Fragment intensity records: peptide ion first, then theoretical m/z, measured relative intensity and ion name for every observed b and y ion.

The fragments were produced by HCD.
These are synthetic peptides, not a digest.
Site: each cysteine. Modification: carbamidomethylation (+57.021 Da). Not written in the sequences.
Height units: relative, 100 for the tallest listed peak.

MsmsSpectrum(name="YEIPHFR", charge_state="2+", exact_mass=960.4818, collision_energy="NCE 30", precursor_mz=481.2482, msms={175.119: (4, "y1"), 278.653: (20, "y4(2+)"), 293.113: (62, "b2"), 322.187: (4, "y2"), 335.195: (6, "y5(2+)"), 406.197: (2, "b3"), 459.246: (7, "y3"), 556.299: (100, "y4"), 669.383: (24, "y5"), 798.426: (11, "y6")})

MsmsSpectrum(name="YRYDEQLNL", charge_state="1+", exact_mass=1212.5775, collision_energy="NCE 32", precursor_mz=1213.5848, msms={320.172: (13, "b2"), 483.235: (8, "b3"), 598.262: (100, "b4"), 727.305: (55, "b5"), 855.363: (15, "b6"), 968.447: (14, "b7"), 1082.490: (23, "b8")})

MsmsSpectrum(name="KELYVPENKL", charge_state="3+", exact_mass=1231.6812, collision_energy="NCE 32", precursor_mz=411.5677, msms={132.102: (12, "y1"), 258.145: (42, "b2"), 260.197: (20, "y2"), 300.671: (58, "y5(2+)"), 371.229: (30, "b3"), 374.240: (30, "y3"), 487.253: (26, "b8(2+)"), 503.282: (18, "y4"), 534.292: (100, "b4"), 600.335: (69, "y5"), 633.361: (10, "b5")})

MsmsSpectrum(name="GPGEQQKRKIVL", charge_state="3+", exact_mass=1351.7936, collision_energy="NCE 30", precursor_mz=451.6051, msms={132.102: (6, "y1"), 155.081: (11, "b2"), 212.103: (2, "b3"), 231.170: (3, "y2"), 505.281: (2, "b9(2+)"), 506.835: (6, "y8(2+)"), 561.823: (3, "b10(2+)"), 571.356: (5, "y9(2+)"), 599.867: (100, "y10(2+)"), 611.357: (11, "b11(2+)"), 628.450: (1, "y5"), 648.393: (2, "y11(2+)")})

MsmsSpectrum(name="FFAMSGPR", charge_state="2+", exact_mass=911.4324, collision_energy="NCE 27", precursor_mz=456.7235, msms={295.144: (21, "b2"), 329.193: (4, "y3"), 366.181: (10, "b3"), 383.189: (2, "y7(2+)"), 416.225: (16, "y4"), 547.266: (22, "y5"), 618.303: (100, "y6"), 765.371: (17, "y7")})

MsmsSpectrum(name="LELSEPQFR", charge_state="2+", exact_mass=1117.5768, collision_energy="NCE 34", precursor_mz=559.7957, msms={175.119: (7, "y1"), 243.134: (70, "b2"), 274.153: (4, "y4(2+)"), 322.187: (4, "y2"), 356.218: (3, "b3"), 450.246: (2, "y3"), 547.299: (87, "y4"), 676.341: (17, "y5"), 763.373: (75, "y6"), 876.457: (100, "y7"), 1005.500: (18, "y8")})

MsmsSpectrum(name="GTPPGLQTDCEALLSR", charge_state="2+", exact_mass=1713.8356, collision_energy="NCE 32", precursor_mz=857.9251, msms={175.119: (2, "y1"), 262.151: (1, "y2"), 375.235: (1, "y3"), 559.356: (2, "y5"), 730.364: (13, "y13(2+)"), 778.891: (100, "y14(2+)"), 848.429: (4, "y7"), 963.456: (2, "y8"), 1064.504: (5, "y9"), 1192.563: (4, "y10"), 1362.668: (3, "y12"), 1459.721: (7, "y13")})

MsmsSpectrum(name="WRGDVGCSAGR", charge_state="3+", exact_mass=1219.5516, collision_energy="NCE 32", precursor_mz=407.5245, msms={175.119: (23, "y1"), 195.608: (2, "y4(2+)"), 232.140: (23, "y2"), 258.122: (7, "b4(2+)"), 275.624: (4, "y5(2+)"), 303.178: (35, "y3"), 336.167: (3, "b6(2+)"), 343.188: (5, "b2"), 390.210: (100, "y4"), 515.236: (77, "b4"), 517.743: (3, "y10(2+)"), 550.240: (27, "y5"), 607.262: (18, "y6"), 614.305: (15, "b5"), 671.326: (39, "b6"), 706.330: (1, "y7"), 831.357: (3, "b7")})

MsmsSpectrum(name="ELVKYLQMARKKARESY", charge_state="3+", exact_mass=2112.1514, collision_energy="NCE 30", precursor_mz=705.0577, msms={182.081: (4, "y1"), 243.134: (32, "b2"), 342.202: (4, "b3"), 554.815: (2, "y9(2+)"), 620.335: (4, "y10(2+)"), 633.361: (4, "b5"), 684.364: (15, "y11(2+)"), 740.906: (45, "y12(2+)"), 822.438: (100, "y13(2+)"), 881.484: (2, "y7"), 886.485: (74, "y14(2+)"), 936.020: (38, "y15(2+)")})

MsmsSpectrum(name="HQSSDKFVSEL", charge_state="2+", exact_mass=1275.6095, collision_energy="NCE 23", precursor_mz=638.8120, msms={266.125: (62, "b2"), 348.177: (25, "y3"), 465.227: (25, "b8(2+)"), 508.743: (12, "b9(2+)"), 570.283: (25, "y10(2+)"), 573.265: (100, "b10(2+)"), 929.448: (50, "b8"), 1011.499: (62, "y9"), 1139.558: (25, "y10")})

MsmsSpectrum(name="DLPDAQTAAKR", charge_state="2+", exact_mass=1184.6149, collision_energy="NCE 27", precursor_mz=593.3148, msms={175.119: (1, "y1"), 229.118: (4, "b2"), 373.219: (4, "y7(2+)"), 445.288: (2, "y4"), 479.259: (100, "y9(2+)"), 535.801: (6, "y10(2+)"), 546.336: (4, "y5"), 674.394: (3, "y6"), 745.432: (4, "y7"), 860.458: (4, "y8"), 957.511: (13, "y9")})

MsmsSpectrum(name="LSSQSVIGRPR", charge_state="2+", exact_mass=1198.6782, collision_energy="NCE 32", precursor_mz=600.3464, msms={175.119: (49, "y1"), 201.123: (33, "b2"), 272.172: (100, "y2"), 299.693: (5, "y5(2+)"), 349.227: (8, "y6(2+)"), 392.743: (10, "y7(2+)"), 416.214: (6, "b4"), 456.772: (23, "y8(2+)"), 485.294: (22, "y4"), 500.288: (76, "y9(2+)"), 503.246: (11, "b5"), 543.804: (70, "y10(2+)"), 598.378: (37, "y5"), 602.314: (7, "b6"), 697.447: (18, "y6"), 715.398: (5, "b7"), 784.479: (34, "y7"), 912.537: (6, "y8"), 928.521: (29, "b9"), 999.569: (7, "y9"), 1025.574: (6, "b10"), 1086.601: (4, "y10")})

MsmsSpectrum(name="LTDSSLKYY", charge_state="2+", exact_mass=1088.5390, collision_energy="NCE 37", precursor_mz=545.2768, msms={182.081: (65, "y1"), 215.139: (78, "b2"), 330.166: (16, "b3"), 345.145: (48, "y2"), 473.239: (100, "y3"), 504.230: (29, "b5"), 586.324: (18, "y4"), 673.356: (11, "y5"), 760.388: (27, "y6"), 875.415: (26, "y7"), 976.462: (30, "y8")})